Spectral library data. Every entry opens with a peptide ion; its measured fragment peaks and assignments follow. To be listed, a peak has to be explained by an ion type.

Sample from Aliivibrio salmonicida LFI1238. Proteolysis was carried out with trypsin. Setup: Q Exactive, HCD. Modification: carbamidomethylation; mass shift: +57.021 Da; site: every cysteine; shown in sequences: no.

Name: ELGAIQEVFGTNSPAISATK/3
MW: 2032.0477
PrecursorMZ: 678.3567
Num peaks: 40
141.102 113 internal PA-CO
147.113 139 y1
169.097 250 internal PA
201.123 126 internal IS
205.097 92 internal FG
215.139 681 a2
216.098 94 internal TN
225.123 407 b2-H2O
240.097 104 internal QE-H2O
242.150 345 internal IQ
243.134 160 b2
248.160 197 y2
258.108 391 internal QE
282.145 261 b3-H2O
282.181 132 internal PAI
300.155 90 b3
319.197 132 y3
339.166 107 internal QEV-H2O
344.205 286 y7++
353.182 653 b4-H2O
357.176 285 internal QEV
371.192 423 b4
406.229 569 y4
466.266 179 b5-H2O
514.772 99 y11-H2O++
519.314 235 y5
590.351 177 y6
687.403 999 y7
723.367 175 b7-H2O
741.378 179 b7
774.435 317 y8
840.446 122 b8
888.478 217 y9
989.524 102 y10
1028.533 180 y11-H2O
1029.529 197 y11-NH3
1046.547 315 y11
1175.606 151 y12-H2O
1176.601 170 y12-H2O isotope
1193.616 207 y12
Posterior probability: 0.99

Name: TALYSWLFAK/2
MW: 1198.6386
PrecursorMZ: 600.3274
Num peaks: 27
84.081 99 Imm-K-NH3
86.097 999 Imm-L/I
120.081 203 Imm-F
129.102 135 y1-H2O
130.086 73 y1-NH3
136.076 241 Imm-Y
145.097 661 a2
147.113 162 y1
159.092 105 Imm-W
173.092 656 b2
200.139 25 y2-H2O
201.123 42 y2-NH3
218.150 90 y2
249.159 151 internal LY-CO
261.159 24 internal LF
272.175 22 internal WL-CO
274.118 77 internal SW
277.154 41 internal LY
286.176 107 b3
300.171 28 internal WL
365.218 144 y3
387.202 62 internal SWL
478.302 76 y4
664.382 43 y5
751.413 127 y6
914.476 81 y7
1027.559 32 y8
Posterior probability: 0.99